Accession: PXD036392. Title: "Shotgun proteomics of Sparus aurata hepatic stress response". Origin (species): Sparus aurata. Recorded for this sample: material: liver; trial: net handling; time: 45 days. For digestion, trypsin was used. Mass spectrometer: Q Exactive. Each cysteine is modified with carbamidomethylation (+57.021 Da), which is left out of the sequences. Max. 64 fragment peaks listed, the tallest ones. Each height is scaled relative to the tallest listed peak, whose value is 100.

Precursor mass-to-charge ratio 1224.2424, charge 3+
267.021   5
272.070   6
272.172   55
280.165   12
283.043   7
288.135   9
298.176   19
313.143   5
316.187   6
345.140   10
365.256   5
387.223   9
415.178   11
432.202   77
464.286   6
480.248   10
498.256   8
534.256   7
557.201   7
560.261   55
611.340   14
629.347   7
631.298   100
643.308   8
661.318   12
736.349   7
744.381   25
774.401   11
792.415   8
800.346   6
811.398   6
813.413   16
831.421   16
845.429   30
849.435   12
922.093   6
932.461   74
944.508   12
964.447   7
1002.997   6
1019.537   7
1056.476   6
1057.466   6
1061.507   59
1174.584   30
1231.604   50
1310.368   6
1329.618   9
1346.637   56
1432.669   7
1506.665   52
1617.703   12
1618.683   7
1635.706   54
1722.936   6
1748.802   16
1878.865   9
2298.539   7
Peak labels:
272.172 → y2
288.135 → internal TW
298.176 → b3-18
316.187 → b3
345.140 → internal TDQ
387.223 → internal TTIA
415.178 → y3-17
432.202 → y3
560.261 → y4
611.340 → b6-18
629.347 → b6
631.298 → y5
744.381 → y6
774.401 → b7-18
792.415 → b7
831.421 → b8-18
845.429 → y7
849.435 → b8
932.461 → y8
944.508 → b9-18
1019.537 → b10
1061.507 → y9
1174.584 → y10
1231.604 → y11
1329.618 → y12-17
1346.637 → y12
1506.665 → y13
1617.703 → y14-18
1618.683 → y14-17
1635.706 → y14
1748.802 → y15
Assignment: ITTIAEYGIGSGQTWTDQIECN[Deamidated]GLESTLAQCPR (confidence 99%)
PTMs: deamidation on N22
Molecular formula: C155H244N42O57S2
Monoisotopic mass: 3669.6927 Da
Matched intensity: 82%
Cleavages seen: 19 of 32
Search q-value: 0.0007
Protein match: Soluble scavenger receptor cysteine-rich domain-containing protein SSC5D (LOC115573554, A0A671VSY4)
Residues: 687-719
Observed mass: 3669.705 Da